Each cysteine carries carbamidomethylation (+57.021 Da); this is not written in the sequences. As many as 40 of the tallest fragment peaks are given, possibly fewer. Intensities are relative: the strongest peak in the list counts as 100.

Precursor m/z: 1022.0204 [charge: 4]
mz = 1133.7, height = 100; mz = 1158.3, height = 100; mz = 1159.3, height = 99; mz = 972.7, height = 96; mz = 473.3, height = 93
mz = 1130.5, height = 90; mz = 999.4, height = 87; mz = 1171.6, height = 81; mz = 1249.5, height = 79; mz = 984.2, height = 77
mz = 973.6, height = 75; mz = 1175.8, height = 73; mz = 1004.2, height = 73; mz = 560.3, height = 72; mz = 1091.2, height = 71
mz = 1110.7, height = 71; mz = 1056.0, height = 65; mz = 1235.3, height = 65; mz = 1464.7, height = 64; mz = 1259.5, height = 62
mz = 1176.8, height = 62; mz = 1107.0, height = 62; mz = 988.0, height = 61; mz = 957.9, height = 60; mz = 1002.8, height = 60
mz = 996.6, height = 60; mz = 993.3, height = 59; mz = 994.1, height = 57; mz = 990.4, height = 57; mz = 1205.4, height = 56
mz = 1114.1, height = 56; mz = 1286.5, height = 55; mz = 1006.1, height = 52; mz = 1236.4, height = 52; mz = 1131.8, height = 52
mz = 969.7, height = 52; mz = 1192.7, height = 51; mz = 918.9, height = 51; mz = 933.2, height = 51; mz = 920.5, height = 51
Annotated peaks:
473.3 y4
560.3 y5 +S
1192.7 y10
1107.0 y20++
1171.6 y21++ +E
1235.3 y22++ +Q
1110.7 b21++
Possible sequences:
  ISLISSKLESTENTLQEATSSISLMTQFEQEVSGLQR	0.90
Formula: C173H290N46O65S | Precursor error: +0.1 ppm | Intensity explained: 18% | Bonds covered: 7 of 36 | From protein: Inhibitor of nuclear factor kappa-B kinase-interacting protein (Ikbip, Q9DBZ1) | Residues: 90-126

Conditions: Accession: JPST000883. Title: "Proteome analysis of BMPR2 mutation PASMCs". The sample was obtained from Mus musculus. Sample details: material: pulmonary artery smooth muscle cells; treatment: hypoxia. Protease: trypsin. Instrument for these spectra: Orbitrap Fusion ETD. Expect fragment mass errors of up to 0.5 m/z.